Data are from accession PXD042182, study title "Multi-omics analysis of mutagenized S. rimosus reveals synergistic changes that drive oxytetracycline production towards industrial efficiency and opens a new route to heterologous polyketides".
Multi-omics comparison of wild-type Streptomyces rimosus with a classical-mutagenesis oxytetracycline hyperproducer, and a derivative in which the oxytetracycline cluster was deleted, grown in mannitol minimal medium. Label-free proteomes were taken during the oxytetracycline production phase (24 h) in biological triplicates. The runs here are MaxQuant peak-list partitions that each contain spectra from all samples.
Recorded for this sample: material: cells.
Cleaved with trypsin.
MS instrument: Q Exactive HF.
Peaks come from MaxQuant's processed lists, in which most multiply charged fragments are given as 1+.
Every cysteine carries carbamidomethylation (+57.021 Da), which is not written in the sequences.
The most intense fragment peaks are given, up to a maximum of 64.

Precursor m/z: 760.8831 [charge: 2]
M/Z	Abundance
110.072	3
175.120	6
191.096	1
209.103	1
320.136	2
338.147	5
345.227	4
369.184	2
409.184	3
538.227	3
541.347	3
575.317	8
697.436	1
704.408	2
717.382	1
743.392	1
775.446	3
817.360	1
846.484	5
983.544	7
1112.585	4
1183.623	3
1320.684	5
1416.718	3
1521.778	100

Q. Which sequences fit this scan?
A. AEHAEHAAYPVGLR (confidence 99%)

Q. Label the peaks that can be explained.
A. y9 983.544, y1 175.120, y12 1320.684, y8 846.484, b3 338.147, y10 1112.585, y3 345.227, y11 1183.623, imm(H) 110.072, y7 775.446, b4 409.184, y5 541.347, b5 538.227, y6 704.408, b3-H2O 320.136, b8 817.360

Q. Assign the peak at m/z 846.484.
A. m/z: 846.484 | Ion: y8 | Description: the last 8 residues (AAYPVGLR), charge 1+

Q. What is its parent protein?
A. uroporphyrinogen-III C-methyltransferase (sumT, A0ABY3ZCP1), residues 2 to 15.

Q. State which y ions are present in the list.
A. y1, y3, y5, y6, y7, y8, y9, y10, y11 and y12.